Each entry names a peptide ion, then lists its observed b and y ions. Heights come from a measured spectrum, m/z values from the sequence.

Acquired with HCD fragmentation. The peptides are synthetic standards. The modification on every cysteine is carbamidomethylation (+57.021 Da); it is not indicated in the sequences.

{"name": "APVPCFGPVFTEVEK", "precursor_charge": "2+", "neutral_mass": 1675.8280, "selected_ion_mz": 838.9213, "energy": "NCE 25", "m_z": [147.113, 169.097, 268.166, 276.155, 375.224, 656.816, 672.317, 705.342, 752.383, 754.876, 803.403, 948.504, 1005.525, 1152.594, 1312.624, 1409.677, 1508.745], "rel": [2, 10, 10, 2, 2, 1, 2, 100, 1, 8, 2, 2, 4, 4, 1, 16, 1], "assignment": ["y1", "b2", "b3", "y2", "y3", "y11++", "b6", "y12++", "y6", "y13++", "y14++", "y8", "y9", "y10", "y11", "y12", "y13"]}

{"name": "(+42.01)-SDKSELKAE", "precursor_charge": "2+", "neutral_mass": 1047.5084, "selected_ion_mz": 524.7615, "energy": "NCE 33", "m_z": [148.060, 219.098, 245.077, 347.193, 373.172, 402.727, 415.716, 451.235, 460.240, 460.277, 589.246, 676.351, 702.330, 804.446, 830.425, 901.463, 919.473], "rel": [82, 100, 5, 59, 14, 28, 5, 63, 17, 16, 49, 66, 47, 10, 17, 9, 10], "assignment": ["y1", "y2", "b2", "y3", "b3", "y7++", "b7++", "b8++", "y8++", "y4", "b5", "y6", "b6", "y7", "b7", "b8", "y8"]}

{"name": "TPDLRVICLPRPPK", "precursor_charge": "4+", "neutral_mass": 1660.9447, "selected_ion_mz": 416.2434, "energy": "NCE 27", "m_z": [147.113, 171.113, 199.108, 244.166, 297.690, 314.135, 341.218, 398.240, 434.247, 441.252, 450.280, 473.603, 488.622, 497.319, 520.973, 594.372, 618.374, 674.916, 707.456, 732.429, 867.487], "rel": [4, 6, 3, 1, 7, 3, 4, 1, 2, 3, 29, 3, 32, 1, 100, 49, 1, 12, 4, 17, 4], "assignment": ["y1", "y3++", "b2", "y2", "y5++", "b3", "y3", "b7++", "y7++", "b11+++", "y11+++", "b12+++", "y12+++", "y4", "y13+++", "y5", "y10++", "y11++", "y6", "y12++", "y7"]}

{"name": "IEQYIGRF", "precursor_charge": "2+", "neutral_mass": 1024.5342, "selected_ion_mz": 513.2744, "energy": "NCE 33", "m_z": [166.086, 243.134, 322.187, 371.193, 379.209, 492.293, 655.356, 783.415, 912.457], "rel": [24, 31, 4, 13, 52, 45, 71, 100, 50], "assignment": ["y1", "b2", "y2", "b3", "y3", "y4", "y5", "y6", "y7"]}

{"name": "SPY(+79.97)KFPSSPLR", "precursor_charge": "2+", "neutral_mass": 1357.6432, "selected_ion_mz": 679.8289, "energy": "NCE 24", "m_z": [175.119, 185.092, 385.256, 428.122, 466.272, 472.288, 556.217, 559.320, 587.786, 636.313, 656.373, 703.285, 800.338, 803.441, 887.370, 931.536, 974.402, 1174.566, 1184.539], "rel": [6, 6, 10, 7, 2, 5, 37, 5, 22, 25, 100, 59, 4, 43, 1, 13, 5, 9, 4], "assignment": ["y1", "b2", "y3", "b3", "y8++", "y4", "b4", "y5", "y9++", "y10++", "y6", "b5", "b6", "y7", "b7", "y8", "b8", "y9", "b10"]}

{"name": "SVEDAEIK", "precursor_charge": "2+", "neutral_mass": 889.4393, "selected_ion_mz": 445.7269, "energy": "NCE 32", "m_z": [147.113, 187.108, 260.197, 389.239, 402.211, 460.277, 575.304, 704.346, 803.415], "rel": [34, 40, 44, 12, 2, 27, 23, 100, 4], "assignment": ["y1", "b2", "y2", "y3", "y7++", "y4", "y5", "y6", "y7"]}

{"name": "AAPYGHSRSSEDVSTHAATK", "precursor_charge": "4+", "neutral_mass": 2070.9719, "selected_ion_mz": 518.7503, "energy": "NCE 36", "m_z": [143.081, 147.113, 240.134, 248.160, 264.150, 314.674, 319.198, 358.190, 390.235, 407.725, 464.225, 527.294, 538.261, 557.268, 561.589, 611.622, 628.341, 629.776, 643.973, 679.310, 684.310, 715.373, 722.826, 738.358, 806.887, 814.442, 835.398, 916.930, 929.469, 1143.518, 1145.543], "rel": [72, 49, 6, 49, 30, 17, 45, 25, 75, 23, 9, 40, 49, 70, 17, 62, 42, 6, 23, 6, 17, 79, 15, 43, 26, 25, 100, 40, 11, 9, 6], "assignment": ["b2", "y1", "b3", "y2", "y5++", "y6++", "y3", "y7++", "y4", "y8++", "b9++", "y5", "y15+++", "y16+++", "b16+++", "y17+++", "y6", "b12++", "y18+++", "b13++", "b7", "y7", "b14++", "y14++", "y15++", "y8", "y16++", "y17++", "y9", "b11", "y11"]}

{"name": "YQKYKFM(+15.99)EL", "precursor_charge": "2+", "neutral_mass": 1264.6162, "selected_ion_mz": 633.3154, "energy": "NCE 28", "m_z": [132.102, 261.145, 292.129, 408.180, 420.224, 487.754, 503.247, 551.784, 555.248, 567.768, 583.287, 683.343, 711.382, 846.407, 858.451, 974.502, 1005.486, 1102.560], "rel": [3, 3, 68, 8, 5, 19, 6, 16, 7, 28, 11, 14, 4, 48, 6, 100, 9, 5], "assignment": ["y1", "y2", "b2", "y3", "b3", "y7++", "b7++", "y8++", "y4", "b8++", "b4", "y5", "b5", "y6", "b6", "y7", "b7", "y8"]}

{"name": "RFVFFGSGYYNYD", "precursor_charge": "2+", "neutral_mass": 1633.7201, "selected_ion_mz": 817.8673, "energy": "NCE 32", "m_z": [134.045, 297.108, 304.177, 377.705, 403.245, 411.151, 550.314, 697.382, 751.349, 754.404, 841.436, 898.457, 1061.520, 1224.584, 1338.627], "rel": [3, 49, 6, 5, 21, 4, 30, 23, 19, 14, 16, 71, 100, 39, 70], "assignment": ["y1", "y2", "b2", "b6++", "b3", "y3", "b4", "b5", "b12++", "b6", "b7", "b8", "b9", "b10", "b11"]}

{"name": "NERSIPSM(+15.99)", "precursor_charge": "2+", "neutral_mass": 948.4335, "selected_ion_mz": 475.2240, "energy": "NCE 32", "m_z": [166.053, 244.093, 253.085, 349.185, 350.138, 400.194, 487.226, 600.310, 697.363, 706.355, 784.395, 835.398], "rel": [100, 1, 31, 2, 54, 7, 32, 87, 1, 3, 17, 1], "assignment": ["y1", "b2", "y2", "b6++", "y3", "b3", "b4", "b5", "b6", "y6", "b7", "y7"]}

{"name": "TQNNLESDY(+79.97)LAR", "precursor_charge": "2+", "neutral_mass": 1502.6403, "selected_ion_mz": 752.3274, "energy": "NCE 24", "m_z": [175.119, 230.114, 246.156, 344.156, 359.240, 458.199, 523.731, 571.283, 580.753, 602.270, 637.774, 700.326, 701.804, 717.297, 804.329, 933.371, 1046.455, 1160.498, 1258.499, 1274.541, 1329.536], "rel": [10, 87, 10, 13, 10, 22, 1, 33, 1, 15, 23, 14, 9, 27, 100, 96, 47, 38, 7, 97, 1], "assignment": ["y1", "b2", "y2", "b3", "y3", "b4", "y8++", "b5", "y9++", "y4", "y10++", "b6", "y11++", "y5", "y6", "y7", "y8", "y9", "b10", "y10", "b11"]}